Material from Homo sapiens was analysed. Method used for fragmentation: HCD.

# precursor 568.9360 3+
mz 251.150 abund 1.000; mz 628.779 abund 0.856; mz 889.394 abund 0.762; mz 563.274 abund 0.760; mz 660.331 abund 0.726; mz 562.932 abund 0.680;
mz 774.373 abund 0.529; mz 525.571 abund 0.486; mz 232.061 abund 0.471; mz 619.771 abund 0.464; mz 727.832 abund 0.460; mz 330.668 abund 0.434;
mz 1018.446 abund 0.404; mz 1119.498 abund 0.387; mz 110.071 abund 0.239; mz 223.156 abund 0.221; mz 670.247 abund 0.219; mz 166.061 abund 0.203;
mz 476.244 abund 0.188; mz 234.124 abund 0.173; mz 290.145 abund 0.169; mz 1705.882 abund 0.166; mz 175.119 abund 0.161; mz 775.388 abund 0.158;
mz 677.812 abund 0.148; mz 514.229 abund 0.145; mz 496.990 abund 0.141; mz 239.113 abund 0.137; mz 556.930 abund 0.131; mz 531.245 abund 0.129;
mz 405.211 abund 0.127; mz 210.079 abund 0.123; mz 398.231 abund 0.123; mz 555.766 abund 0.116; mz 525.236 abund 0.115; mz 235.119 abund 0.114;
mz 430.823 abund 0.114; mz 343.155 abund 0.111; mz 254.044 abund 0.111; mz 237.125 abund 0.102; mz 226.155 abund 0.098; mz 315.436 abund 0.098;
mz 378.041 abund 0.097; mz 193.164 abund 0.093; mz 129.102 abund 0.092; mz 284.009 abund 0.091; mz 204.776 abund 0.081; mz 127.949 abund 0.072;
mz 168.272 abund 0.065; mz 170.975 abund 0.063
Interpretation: LHTPHTEDGGPSATER (near certain)
Modified residues: none | Elemental formula: C70H109N23O27 | Precursor mass error: -0.1 ppm | Share of listed intensity explained: 67% | Bond coverage: 11 of 15 | From protein: Syndecan-1 (SDC1, P18827) | Position in protein: 175-190 | Measured neutral mass: 1703.786 Da | Order not shown by the fragments: L1-H2, T3-P4, T14-E15
Peak identities: H immonium (110.071), y1 (175.119), a2 (223.156), internal PH (235.119), internal HT (239.113), b2 (251.150), y6²⁺ (330.668), y3 (405.211), y4 (476.244), b10-H2O²⁺ (514.229), precursor-H2O³⁺ (562.932), y5 (563.274), y12-H2O²⁺ (619.771), y12²⁺ (628.779), y6 (660.331), y14²⁺ (727.832), y8 (774.373), y9 (889.394), y10 (1018.446), y11 (1119.498)